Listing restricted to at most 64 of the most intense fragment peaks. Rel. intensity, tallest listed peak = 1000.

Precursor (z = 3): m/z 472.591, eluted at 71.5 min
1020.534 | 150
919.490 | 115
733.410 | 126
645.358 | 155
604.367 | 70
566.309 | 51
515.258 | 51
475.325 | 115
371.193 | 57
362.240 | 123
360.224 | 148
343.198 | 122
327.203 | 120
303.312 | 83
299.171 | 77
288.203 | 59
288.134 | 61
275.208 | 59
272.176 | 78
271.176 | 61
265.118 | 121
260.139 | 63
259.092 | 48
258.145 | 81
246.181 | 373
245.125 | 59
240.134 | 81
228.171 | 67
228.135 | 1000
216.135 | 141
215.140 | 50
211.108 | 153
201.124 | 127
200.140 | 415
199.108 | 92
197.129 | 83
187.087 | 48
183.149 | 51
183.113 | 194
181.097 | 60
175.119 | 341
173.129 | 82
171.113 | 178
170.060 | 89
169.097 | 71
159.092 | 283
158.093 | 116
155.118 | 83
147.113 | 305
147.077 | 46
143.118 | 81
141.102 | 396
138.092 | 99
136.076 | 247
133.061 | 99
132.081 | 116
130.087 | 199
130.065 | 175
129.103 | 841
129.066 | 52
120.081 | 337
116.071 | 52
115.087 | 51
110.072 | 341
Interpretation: NLAPTWEELSKK, probability 99%
Modified residues: none
Monoisotopic mass: 1414.7456 Da
Intensity explained: 41%
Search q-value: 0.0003
From protein: Thioredoxin domain-containing protein 5 (Txndc5, Q91W90)
Location: 340-351
Measured neutral mass: 1414.751 Da
Annotated peaks: [(129.103, "y1-H2O"), (130.087, "y1-NH3"), (147.113, "y1"), (159.092, "Imm-W"), (200.140, "a2"), (211.108, "b2-NH3"), (228.135, "b2"), (271.176, "a3"), (275.208, "y2"), (299.171, "b3"), (362.240, "y3"), (475.325, "y4"), (604.367, "y5"), (733.410, "y6"), (919.490, "y7"), (1020.534, "y8")]

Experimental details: The biological source of the sample is Mus musculus. Sample details: strain: C57BL/6J; material: isolated lung alveolar type 2 cells; genotype: Sftpc I73T knock-in (I73T/CreERT). Digestion of the proteins employed trypsin. Run on Q Exactive HF, fragmented with HCD.